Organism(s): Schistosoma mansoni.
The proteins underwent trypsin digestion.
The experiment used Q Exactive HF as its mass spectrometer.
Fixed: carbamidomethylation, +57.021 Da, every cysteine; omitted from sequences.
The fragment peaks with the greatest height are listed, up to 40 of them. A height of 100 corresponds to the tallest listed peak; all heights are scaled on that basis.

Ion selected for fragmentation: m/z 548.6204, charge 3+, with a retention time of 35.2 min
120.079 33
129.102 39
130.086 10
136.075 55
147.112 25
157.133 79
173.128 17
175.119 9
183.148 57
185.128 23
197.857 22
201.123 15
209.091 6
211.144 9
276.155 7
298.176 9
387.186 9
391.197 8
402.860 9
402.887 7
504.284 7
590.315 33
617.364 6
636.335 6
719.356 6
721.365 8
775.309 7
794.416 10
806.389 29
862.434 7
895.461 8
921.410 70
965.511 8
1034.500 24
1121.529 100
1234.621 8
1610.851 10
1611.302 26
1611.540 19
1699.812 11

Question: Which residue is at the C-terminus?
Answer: Lysine, K.

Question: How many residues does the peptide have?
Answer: The peptide is 15 residues long.

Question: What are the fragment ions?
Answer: {"y1+": 147.112, "y2+": 276.155, "y5+": 590.315, "y6+": 719.356, "y7+": 806.389, "y8+": 921.410, "y9+": 1034.500, "y10+": 1121.529, "y11+": 1234.621, "b2+": 185.128, "y1-H2O+": 129.102, "y1-NH3+": 130.086, "y3-H2O+": 387.186, "y13-H2O++": 721.365, "a2+": 157.133, "int IS-CO": 173.128, "int PI-CO": 183.148, "int IS": 201.123, "int PI": 211.144, "int PIS": 298.176}

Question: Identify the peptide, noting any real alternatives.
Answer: AIQPISIN(deam)SEGKEEK - 0.99

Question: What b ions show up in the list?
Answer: b2.

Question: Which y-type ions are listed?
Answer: y1, y2, y5, y6, y7, y8, y9, y10 and y11.

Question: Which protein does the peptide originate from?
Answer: Tr-type G domain-containing protein (A0A5K4F8X9), residues 91 to 105.